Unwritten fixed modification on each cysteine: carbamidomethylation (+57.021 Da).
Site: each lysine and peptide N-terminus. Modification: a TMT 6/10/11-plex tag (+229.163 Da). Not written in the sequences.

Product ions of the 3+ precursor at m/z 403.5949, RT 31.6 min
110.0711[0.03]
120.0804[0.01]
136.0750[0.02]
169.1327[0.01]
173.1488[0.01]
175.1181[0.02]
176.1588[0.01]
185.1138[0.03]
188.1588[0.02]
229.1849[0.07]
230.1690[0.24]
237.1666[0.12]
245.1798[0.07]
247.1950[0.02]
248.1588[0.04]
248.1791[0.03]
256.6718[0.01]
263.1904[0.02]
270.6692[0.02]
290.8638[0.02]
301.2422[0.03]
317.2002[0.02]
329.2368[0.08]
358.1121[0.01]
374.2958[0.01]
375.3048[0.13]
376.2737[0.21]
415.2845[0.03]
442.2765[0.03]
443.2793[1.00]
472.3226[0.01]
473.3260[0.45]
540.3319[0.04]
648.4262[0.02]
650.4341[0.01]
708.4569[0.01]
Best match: VNPPVPK 99%
Modified residues: only the fixed ones
Elemental formula: C51[13C]8H99N11[15N]2O13
Share of listed intensity explained: 75%
Bond coverage: 5 of 6
Protein match: Nuclear pore complex protein Nup214 (Nup214, Q80U93)
Residues: 663-669
Measured neutral mass: 1207.763 Da
Residues whose order the peaks leave open: P4-V5
Ion assignments:
* 230.1690 = cleaved tag
* 237.1666 = y2++
* 301.2422 = a1+
* 329.2368 = b1+
* 376.2737 = y1+
* 415.2845 = a2+
* 443.2793 = b2+
* 473.3260 = y2+
* 540.3319 = b3+

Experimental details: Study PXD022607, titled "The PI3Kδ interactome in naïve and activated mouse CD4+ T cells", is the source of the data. The sample originates from Mus musculus. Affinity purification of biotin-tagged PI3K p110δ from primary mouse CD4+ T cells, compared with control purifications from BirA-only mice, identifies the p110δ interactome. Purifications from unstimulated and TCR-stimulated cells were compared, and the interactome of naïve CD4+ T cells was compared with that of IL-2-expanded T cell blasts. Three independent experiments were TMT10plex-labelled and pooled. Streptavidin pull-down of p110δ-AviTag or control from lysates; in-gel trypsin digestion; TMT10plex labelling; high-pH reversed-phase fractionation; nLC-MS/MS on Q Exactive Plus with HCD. Sample conditions: material: CD4+ T cell blasts; extract: streptavidin affinity purification; mixed: p110δ-AviTag vs control pull-down, unstimulated vs TCR-stimulated. Peptides were generated by digestion with trypsin. Fragment spectra were generated by HCD and measured on Q Exactive Plus.